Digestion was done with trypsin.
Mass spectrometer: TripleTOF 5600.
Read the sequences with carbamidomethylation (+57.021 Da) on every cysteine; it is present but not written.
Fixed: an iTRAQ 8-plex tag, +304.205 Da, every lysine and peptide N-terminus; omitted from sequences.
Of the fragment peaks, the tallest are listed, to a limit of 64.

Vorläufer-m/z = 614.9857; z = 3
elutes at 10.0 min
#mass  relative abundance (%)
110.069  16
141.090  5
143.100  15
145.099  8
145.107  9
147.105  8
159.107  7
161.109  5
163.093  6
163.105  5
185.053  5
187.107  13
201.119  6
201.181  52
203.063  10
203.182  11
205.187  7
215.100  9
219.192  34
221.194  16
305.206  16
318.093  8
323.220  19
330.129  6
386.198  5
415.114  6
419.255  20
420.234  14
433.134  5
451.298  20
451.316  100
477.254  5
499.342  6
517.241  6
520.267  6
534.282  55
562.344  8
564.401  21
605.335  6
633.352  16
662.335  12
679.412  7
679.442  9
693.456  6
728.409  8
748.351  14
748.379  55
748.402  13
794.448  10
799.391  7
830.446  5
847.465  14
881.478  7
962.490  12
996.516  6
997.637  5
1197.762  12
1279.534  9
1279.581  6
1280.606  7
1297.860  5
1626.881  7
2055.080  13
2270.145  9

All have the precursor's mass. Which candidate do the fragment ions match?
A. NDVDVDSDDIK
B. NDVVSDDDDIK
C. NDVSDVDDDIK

Candidate A: NDVDVDSDDIK.

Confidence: near certain
Assigned peaks:
- 318.09: internal DSD
- 330.13: internal DVD
- 419.26: b1
- 451.32: y1
- 534.28: b2
- 564.40: y2
- 633.35: b3
- 679.44: y3
- 748.38: b4
- 794.45: y4
- 881.48: y5
- 962.49: b6
- 996.52: y6
- 1279.58: b9